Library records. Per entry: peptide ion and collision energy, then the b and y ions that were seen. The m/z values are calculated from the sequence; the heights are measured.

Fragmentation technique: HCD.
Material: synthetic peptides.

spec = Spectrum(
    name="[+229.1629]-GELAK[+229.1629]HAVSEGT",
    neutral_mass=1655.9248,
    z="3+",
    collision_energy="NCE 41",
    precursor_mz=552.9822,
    peakList=[
    (120.066,3,"y1+"),
    (177.087,2,"y2+"),
    (416.234,5,"b2+"),
    (479.310,100,"b5++"),
    (529.318,7,"b3+"),
    (547.840,24,"b6++"),
    (583.358,10,"b7++"),
    (600.355,4,"b4+"),
    (632.893,2,"b8++")
]
)

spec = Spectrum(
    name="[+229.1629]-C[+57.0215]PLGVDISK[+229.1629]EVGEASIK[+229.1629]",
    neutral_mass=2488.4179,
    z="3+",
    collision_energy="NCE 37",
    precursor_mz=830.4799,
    peakList=[
    (376.276,60,"y1+"),
    (390.201,100,"b1+"),
    (487.254,9,"b2+"),
    (489.360,19,"y2+"),
    (576.392,24,"y3+"),
    (600.338,16,"b3+"),
    (647.429,25,"y4+"),
    (657.359,21,"b4+"),
    (709.935,3,"y9++"),
    (714.918,6,"b9++"),
    (753.451,7,"y10++"),
    (756.428,11,"b5+"),
    (776.472,7,"y5+"),
    (779.439,13,"b10++"),
    (809.993,17,"y11++"),
    (828.973,4,"b11++"),
    (833.493,36,"y6+"),
    (857.484,3,"b12++"),
    (867.506,7,"y12++"),
    (871.455,39,"b6+"),
    (917.040,2,"y13++"),
    (922.005,8,"b13++"),
    (932.561,19,"y7+"),
    (945.551,8,"y14++"),
    (957.524,5,"b14++"),
    (984.539,7,"b7+"),
    (1001.040,4,"b15++"),
    (1002.093,4,"y15++"),
    (1050.620,15,"y16++"),
    (1061.604,11,"y8+"),
    (1071.571,8,"b8+"),
    (1505.894,6,"y10+"),
    (1557.871,2,"b10+"),
    (1734.005,3,"y12+")
]
)

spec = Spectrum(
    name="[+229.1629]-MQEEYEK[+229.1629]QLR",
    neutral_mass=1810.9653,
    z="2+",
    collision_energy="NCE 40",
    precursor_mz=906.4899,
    peakList=[
    (175.119,100,"y1+"),
    (288.203,20,"y2+"),
    (361.211,89,"b1+"),
    (416.262,16,"y3+"),
    (489.269,50,"b2+"),
    (618.312,51,"b3+"),
    (698.863,22,"b7++"),
    (726.388,13,"y9++"),
    (747.354,59,"b4+"),
    (773.519,51,"y4+"),
    (910.418,28,"b5+"),
    (1039.460,40,"b6+"),
    (1065.625,21,"y6+"),
    (1194.668,30,"y7+"),
    (1323.711,12,"y8+")
]
)

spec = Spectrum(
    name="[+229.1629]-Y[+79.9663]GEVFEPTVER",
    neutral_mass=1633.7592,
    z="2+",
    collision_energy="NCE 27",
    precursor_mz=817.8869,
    peakList=[
    (175.119,50,"y1+"),
    (304.162,10,"y2+"),
    (403.230,5,"y3+"),
    (473.200,14,"b1+"),
    (601.330,100,"y5+"),
    (659.264,22,"b3+"),
    (730.373,15,"y6+"),
    (758.332,25,"b4+"),
    (877.441,13,"y7+"),
    (905.401,19,"b5+"),
    (976.510,10,"y8+"),
    (1034.443,73,"b6+"),
    (1162.574,8,"y10+"),
    (1460.655,10,"b10+")
]
)

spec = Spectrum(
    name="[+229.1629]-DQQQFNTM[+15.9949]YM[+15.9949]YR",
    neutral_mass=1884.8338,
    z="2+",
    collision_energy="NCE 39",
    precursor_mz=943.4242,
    peakList=[
    (175.119,48,"y1+"),
    (338.182,27,"y2+"),
    (345.197,100,"b1+"),
    (473.256,50,"b2+"),
    (485.218,3,"y3+"),
    (601.314,58,"b3+"),
    (648.281,4,"y4+"),
    (729.373,74,"b4+"),
    (876.441,44,"b5+"),
    (990.484,31,"b6+"),
    (1091.532,17,"b7+"),
    (1238.567,3,"b8+")
]
)

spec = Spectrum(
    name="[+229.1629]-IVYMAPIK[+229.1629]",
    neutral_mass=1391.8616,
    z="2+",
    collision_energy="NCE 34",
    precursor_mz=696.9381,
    peakList=[
    (343.254,100,"b1+"),
    (376.276,54,"y1+"),
    (442.323,68,"b2+"),
    (489.360,4,"y2+"),
    (586.413,99,"y3+"),
    (605.386,39,"b3+"),
    (657.450,40,"y4+"),
    (736.427,32,"b4+"),
    (788.490,18,"y5+"),
    (807.464,34,"b5+"),
    (904.516,1,"b6+"),
    (951.553,21,"y6+"),
    (1017.600,4,"b7+"),
    (1050.622,22,"y7+")
]
)

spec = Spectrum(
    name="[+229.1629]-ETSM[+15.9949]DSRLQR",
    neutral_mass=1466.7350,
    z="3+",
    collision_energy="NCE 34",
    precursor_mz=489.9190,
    peakList=[
    (175.119,5,"y1+"),
    (303.178,1,"y2+"),
    (330.201,100,"y5++"),
    (359.213,2,"b1+"),
    (416.262,2,"y3+"),
    (460.260,2,"b2+"),
    (547.292,2,"b3+"),
    (647.319,2,"b9++"),
    (809.355,6,"b5+")
]
)

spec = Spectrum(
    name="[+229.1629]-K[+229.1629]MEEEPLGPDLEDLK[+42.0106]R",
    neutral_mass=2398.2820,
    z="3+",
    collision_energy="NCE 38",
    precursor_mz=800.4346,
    peakList=[
    (175.119,42,"y1+"),
    (294.218,10,"b1++"),
    (345.224,8,"y2+"),
    (359.738,8,"b2++"),
    (424.259,42,"b3++"),
    (458.309,65,"y3+"),
    (488.781,61,"b4++"),
    (514.275,7,"y8++"),
    (542.785,2,"y9++"),
    (553.302,100,"b5++"),
    (573.336,21,"y4+"),
    (587.428,11,"b1+"),
    (601.828,85,"b6++"),
    (647.854,3,"y11++"),
    (658.370,23,"b7++"),
    (686.881,17,"b8++"),
    (702.378,13,"y5+"),
    (718.469,3,"b2+"),
    (792.921,13,"b10++"),
    (815.462,34,"y6+"),
    (847.511,6,"b3+"),
    (849.463,2,"b11++"),
    (913.984,1,"b12++"),
    (930.489,11,"y7+"),
    (971.498,5,"b13++"),
    (976.554,11,"b4+"),
    (1027.542,18,"y8+"),
    (1084.563,34,"y9+"),
    (1105.596,17,"b5+"),
    (1113.092,3,"b15++"),
    (1197.647,8,"y10+"),
    (1202.649,2,"b6+"),
    (1294.700,13,"y11+"),
    (1315.733,2,"b7+"),
    (1372.755,2,"b8+")
]
)